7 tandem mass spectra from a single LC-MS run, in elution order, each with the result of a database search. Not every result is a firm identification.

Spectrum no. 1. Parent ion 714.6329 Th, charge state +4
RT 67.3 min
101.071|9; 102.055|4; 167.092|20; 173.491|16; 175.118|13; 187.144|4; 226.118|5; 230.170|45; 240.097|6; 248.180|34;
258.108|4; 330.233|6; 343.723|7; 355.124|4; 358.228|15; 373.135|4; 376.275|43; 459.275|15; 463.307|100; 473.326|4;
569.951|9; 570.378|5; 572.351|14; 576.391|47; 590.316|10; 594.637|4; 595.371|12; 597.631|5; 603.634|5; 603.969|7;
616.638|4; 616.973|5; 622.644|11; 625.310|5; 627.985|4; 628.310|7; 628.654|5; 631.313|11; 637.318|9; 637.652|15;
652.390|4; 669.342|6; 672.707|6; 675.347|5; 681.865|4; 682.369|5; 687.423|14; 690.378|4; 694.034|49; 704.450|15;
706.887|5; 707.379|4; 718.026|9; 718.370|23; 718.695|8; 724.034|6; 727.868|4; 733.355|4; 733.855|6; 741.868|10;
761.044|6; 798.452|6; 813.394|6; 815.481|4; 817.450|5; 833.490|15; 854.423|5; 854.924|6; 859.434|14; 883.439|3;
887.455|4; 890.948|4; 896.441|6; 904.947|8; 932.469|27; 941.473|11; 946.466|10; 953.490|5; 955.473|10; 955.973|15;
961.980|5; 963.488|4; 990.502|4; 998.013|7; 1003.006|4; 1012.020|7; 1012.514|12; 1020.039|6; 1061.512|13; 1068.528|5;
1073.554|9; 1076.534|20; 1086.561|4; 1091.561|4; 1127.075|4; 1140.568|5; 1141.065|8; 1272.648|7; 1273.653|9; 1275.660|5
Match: [+229.1629]-QTMQVDEH[+57.0215]ARPQTTLEQLSK[+229.1629], probability 75%
Fragment ions: y2+ = 463.307; y3+ = 576.391; whole tag = 230.170; y1+ = 376.275; b6+ = 932.469; b4+ = 718.370; b16++ = 1076.534; b1+ = 358.228; b14+++ iso1 = 637.652; y4+ = 704.450; b14++ iso1 = 955.973; y5+ = 833.490; b2+ = 459.275; y4-NH3+ = 687.423; b7+ = 1061.512; b15++ iso1 = 1012.514; b14++ = 955.473; b3+ = 590.316; b10++ = 741.868; b14-H2O++ = 946.466; b16+++ = 718.026; b14+++ = 637.318; immonium Q = 101.071; b12+++ = 569.951; b17++ iso1 = 1141.065; b13++ = 904.947; b15++ = 1012.020; y4-H2O++ = 343.723; b13+++ iso1 = 603.969; EQ-H2O internal = 240.097; b13-NH3++ = 896.441; a1+ = 330.233; b10-NH3++ iso1 = 733.855; b12++ iso1 = 854.924; y15++ = 1020.039; PQ internal = 226.118; b13+++ = 603.634; b17++ = 1140.568; b5+ = 817.450; b12++ = 854.423; immonium E = 102.055; a4+ = 690.378; b10-NH3++ = 733.355; EQ internal = 258.108; b15-H2O++ = 1003.006; y5-H2O+ = 815.481

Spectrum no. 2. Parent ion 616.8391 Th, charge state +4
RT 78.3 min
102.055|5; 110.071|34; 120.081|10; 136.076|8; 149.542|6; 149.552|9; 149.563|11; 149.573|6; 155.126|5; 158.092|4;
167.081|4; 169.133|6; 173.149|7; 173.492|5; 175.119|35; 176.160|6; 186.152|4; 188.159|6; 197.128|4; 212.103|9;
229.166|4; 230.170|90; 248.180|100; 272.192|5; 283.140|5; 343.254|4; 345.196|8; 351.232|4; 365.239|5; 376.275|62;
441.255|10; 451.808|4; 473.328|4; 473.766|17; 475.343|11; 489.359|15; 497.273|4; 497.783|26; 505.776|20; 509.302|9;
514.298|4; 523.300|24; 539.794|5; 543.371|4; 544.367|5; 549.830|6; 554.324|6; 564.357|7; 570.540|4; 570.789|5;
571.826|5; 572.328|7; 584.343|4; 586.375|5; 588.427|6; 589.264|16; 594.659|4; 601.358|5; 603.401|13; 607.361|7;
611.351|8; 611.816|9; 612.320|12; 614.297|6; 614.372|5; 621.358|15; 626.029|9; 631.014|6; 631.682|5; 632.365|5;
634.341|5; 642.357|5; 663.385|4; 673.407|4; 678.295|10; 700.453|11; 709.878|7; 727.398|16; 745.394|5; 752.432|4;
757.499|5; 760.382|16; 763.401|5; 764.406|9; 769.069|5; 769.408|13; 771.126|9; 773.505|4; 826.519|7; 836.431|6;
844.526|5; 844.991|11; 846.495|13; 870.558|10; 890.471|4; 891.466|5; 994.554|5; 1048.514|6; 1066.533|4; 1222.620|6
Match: [+229.1629]-DEDK[+229.1629]VPVPDEFSK[+229.1629]DR at M+1, probability 99%
Modified residues: a TMT 6/10/11-plex tag on the N-terminus, a TMT 6/10/11-plex tag on K4 and a TMT 6/10/11-plex tag on K13
Calculated mass: 2462.3262 Da
Intensity explained: 31%
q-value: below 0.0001
Fragment ions: whole tag = 230.170; y1+ = 175.119; b5++ = 523.300; y6++ = 505.776; b4++ = 473.766; b3+ = 589.264; b9++ = 727.398; b7++ = 621.358; y8++ iso1 = 612.320; y5++ = 441.255; immonium F = 120.081; y8++ = 611.816; b1+ = 345.196; y10++ = 709.878; b6++ iso1 = 572.328; y8+ = 1222.620; b6++ = 571.826; immonium E = 102.055; b5-H2O++ = 514.298; y1-NH3+ = 158.092

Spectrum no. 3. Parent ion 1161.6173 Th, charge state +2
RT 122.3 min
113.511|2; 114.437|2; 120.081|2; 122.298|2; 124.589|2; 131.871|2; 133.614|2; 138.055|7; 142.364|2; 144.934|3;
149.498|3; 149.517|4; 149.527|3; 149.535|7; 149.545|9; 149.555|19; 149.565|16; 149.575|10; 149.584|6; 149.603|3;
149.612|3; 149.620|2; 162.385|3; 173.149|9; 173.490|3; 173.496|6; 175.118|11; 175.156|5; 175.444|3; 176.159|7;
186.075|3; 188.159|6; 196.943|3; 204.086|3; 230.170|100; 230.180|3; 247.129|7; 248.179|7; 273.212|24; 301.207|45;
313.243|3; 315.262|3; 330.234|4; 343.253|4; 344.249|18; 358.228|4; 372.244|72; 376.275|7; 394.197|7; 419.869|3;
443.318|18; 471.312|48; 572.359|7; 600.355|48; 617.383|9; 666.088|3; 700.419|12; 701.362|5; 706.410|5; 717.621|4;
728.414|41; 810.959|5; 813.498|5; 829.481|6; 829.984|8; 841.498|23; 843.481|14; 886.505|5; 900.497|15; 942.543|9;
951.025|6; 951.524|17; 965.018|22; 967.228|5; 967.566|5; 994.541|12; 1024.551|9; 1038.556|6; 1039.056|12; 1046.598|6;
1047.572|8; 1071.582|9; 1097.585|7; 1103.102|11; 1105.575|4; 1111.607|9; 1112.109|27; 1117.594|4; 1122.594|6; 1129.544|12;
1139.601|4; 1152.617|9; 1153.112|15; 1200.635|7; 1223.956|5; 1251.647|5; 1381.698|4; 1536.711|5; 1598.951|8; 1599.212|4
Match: [+229.1629]-AAVEQLTEEQK[+100.0160]NEFK[+229.1629], probability 85%
Modified residues: a TMT 6/10/11-plex tag on the N-terminus, succinylation on K11 and a TMT 6/10/11-plex tag on K15
Calculated mass: 2321.2157 Da
Intensity explained: 53%
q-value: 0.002
Fragment ions: whole tag = 230.170; b2+ = 372.244; b4+ = 600.355; b3+ = 471.312; b1+ = 301.207; b5+ = 728.414; a1+ = 273.212; b6+ = 841.498; a3+ = 443.318; a2+ = 344.249; prec-H2O++ iso1 = 1153.112; y5+ = 994.541; a5+ = 700.419; b8+ = 1071.582; prec-H2O++ = 1152.617; b7+ = 942.543; y1+ = 376.275; b9+ = 1200.635; a4+ = 572.359; y6+ = 1122.594; a6+ = 813.498; y7+ = 1251.647; y6-NH3+ = 1105.575; immonium F = 120.081

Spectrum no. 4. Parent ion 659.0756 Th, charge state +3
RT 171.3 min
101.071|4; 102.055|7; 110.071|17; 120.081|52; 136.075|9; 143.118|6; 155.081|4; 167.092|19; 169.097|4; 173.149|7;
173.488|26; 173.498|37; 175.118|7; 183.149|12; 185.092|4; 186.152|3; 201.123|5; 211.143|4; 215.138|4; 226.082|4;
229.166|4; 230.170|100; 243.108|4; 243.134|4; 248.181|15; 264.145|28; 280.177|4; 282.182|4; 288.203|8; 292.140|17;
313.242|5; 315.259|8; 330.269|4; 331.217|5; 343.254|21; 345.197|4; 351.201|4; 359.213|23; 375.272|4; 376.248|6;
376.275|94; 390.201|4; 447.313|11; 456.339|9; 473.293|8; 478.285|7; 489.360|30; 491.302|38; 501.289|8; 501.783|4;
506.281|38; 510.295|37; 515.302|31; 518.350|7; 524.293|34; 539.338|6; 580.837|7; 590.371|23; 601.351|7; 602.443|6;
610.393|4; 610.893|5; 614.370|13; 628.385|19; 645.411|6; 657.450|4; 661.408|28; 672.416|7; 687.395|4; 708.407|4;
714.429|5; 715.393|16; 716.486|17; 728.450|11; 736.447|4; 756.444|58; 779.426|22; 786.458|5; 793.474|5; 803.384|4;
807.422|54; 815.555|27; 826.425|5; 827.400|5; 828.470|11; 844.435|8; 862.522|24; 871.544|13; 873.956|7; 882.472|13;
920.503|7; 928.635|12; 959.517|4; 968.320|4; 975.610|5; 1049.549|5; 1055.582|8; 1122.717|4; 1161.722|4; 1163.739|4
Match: [+229.1629]-IGDLQPH[+57.0215]IVNLLK[+229.1629], probability 90%
Modified residues: a TMT 6/10/11-plex tag on the N-terminus, carbamidomethylation on H7 and a TMT 6/10/11-plex tag on K13
Calculated mass: 1974.2032 Da
Intensity explained: 37%
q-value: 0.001
Fragment ions: whole tag = 230.170; y1+ = 376.275; b5+ = 756.444; b7++ = 524.293; b3+ = 515.302; y2+ = 489.360; y5+ = 815.555; b1+ = 343.254; b4+ = 628.385; y4+ = 716.486; immonium H = 110.071; y6+ = 928.635; a5+ = 728.450; a1+ = 315.259; b8++ = 580.837; y3+ = 602.443; y8++ iso1 = 610.893; immonium Q = 101.071; b10++ = 687.395; y8++ = 610.393; y7+ = 1122.717

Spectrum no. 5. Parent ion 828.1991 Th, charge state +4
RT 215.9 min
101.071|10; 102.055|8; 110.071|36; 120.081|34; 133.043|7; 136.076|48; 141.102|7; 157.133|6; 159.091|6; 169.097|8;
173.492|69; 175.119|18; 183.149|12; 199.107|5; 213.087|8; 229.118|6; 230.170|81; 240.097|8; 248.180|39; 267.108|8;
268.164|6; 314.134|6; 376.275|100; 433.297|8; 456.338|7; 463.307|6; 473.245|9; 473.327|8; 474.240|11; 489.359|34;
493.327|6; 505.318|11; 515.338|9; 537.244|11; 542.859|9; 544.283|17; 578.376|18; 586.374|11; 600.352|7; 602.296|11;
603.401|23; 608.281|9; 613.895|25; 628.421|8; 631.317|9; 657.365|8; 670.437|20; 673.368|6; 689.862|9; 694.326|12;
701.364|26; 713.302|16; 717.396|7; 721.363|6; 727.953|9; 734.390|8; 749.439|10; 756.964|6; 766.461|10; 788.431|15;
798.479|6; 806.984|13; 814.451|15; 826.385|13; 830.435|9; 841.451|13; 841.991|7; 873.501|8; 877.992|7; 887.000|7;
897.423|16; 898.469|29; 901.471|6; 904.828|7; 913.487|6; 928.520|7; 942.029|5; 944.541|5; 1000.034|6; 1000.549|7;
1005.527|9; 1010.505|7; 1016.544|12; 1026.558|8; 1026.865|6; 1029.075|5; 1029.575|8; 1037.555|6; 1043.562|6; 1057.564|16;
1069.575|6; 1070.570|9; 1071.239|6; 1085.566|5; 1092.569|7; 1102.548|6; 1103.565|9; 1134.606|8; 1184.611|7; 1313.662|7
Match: [+229.1629]-STK[+229.1629]PIVAAIN[+0.9840]GTC[+57.0215]LGGGLELAISC[+57.0215]QYR at M+1, probability 90%
Modified residues: a TMT 6/10/11-plex tag on the N-terminus, a TMT 6/10/11-plex tag on K3, deamidation on N10, carbamidomethylation on C13 and carbamidomethylation on C24
Calculated mass: 3307.7674 Da
Intensity explained: 27%
Fragment ions: whole tag = 230.170; immonium Y = 136.076; b8++ = 613.895; b9++ = 670.437; y1+ = 175.119; b7++ = 578.376; y7+ = 897.423; y5+ = 713.302; b12++ = 806.984; y6+ = 826.385; immonium Q = 101.071; b10++ = 727.953; b6++ = 542.859; b17++ iso1 = 1029.575; immonium E = 102.055; y8+ = 1010.505; b13++ = 887.000; immonium C(cam) = 133.043; b13-H2O++ = 877.992; b12-NH3++ = 798.479; b5++ = 493.327; b17++ = 1029.075

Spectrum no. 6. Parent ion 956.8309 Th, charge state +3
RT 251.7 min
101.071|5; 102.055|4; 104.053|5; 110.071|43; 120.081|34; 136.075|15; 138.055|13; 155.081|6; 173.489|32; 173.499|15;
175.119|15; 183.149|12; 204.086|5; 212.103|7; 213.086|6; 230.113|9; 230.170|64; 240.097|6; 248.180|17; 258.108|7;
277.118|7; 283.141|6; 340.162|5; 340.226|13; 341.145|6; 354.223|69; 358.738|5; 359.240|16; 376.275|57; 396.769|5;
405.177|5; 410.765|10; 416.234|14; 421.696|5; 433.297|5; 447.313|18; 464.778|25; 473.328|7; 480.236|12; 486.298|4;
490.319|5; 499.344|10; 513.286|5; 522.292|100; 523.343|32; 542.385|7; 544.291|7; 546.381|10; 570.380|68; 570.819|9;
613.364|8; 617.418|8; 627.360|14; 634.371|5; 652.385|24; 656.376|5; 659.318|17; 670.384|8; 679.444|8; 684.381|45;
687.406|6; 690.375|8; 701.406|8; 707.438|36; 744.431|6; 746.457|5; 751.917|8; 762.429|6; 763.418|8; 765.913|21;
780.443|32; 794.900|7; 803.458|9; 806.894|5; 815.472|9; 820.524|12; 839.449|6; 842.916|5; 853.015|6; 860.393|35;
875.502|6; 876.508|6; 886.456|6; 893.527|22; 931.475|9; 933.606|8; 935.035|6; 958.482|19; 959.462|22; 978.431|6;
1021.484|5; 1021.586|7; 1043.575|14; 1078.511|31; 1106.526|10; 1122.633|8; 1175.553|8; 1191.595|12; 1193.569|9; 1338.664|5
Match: [+229.1629]-VGALEQESHRLM[+15.9949]ESHREQEK[+229.1629] at M+1, probability 35%
Fragment ions: b4+ = 570.380; whole tag = 230.170; y1+ = 376.275; immonium H = 110.071; b8+ = 1043.575; a4+ = 542.385; y4+ = 762.429; immonium M = 104.053; immonium Q = 101.071; immonium E = 102.055

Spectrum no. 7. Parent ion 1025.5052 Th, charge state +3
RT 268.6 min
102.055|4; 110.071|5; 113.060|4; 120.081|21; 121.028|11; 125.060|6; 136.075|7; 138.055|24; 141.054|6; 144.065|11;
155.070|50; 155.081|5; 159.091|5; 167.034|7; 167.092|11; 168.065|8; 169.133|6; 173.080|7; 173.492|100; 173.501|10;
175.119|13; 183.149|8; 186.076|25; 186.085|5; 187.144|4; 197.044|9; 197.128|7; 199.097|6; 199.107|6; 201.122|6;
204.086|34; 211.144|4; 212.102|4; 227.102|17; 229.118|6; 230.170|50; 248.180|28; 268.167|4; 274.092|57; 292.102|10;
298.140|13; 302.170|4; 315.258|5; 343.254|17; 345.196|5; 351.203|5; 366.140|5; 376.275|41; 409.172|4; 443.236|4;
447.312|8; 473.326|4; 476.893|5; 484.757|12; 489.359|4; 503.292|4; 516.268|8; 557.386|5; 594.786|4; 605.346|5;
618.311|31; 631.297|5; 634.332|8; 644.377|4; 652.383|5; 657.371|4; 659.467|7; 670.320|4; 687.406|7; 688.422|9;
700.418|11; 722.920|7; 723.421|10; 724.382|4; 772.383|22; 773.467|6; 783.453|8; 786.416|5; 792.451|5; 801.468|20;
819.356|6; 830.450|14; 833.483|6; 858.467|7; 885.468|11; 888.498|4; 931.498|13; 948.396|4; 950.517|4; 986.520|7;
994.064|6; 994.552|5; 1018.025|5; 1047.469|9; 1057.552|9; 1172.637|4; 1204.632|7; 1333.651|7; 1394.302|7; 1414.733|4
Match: [+229.1629]-IC[+57.0215]DPGLTAFEPEALGNLVEGMDFH[+57.0215]R, probability 75%
Fragment ions: whole tag = 230.170; b3+ = 618.311; b5+ = 772.383; immonium F = 120.081; b1+ = 343.254; y1+ = 175.119; b6+ = 885.468; b8+ = 1057.552; y8+ = 1047.469; y3+ = 516.268; b9+ = 1204.632; b10+ = 1333.651; b7+ = 986.520; y6+ = 819.356; a1+ = 315.258; immonium H = 110.071; y4+ = 631.297; y7+ = 948.396; immonium E = 102.055; b2+ = 503.292

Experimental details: Sampled organism(s): Sus scrofa domesticus. Experimental condition: strain: Large White; material: myocardial tissue. Enzymatic digestion was performed using trypsin. The fragmentation method was HCD, and the measurements were made on Orbitrap Fusion.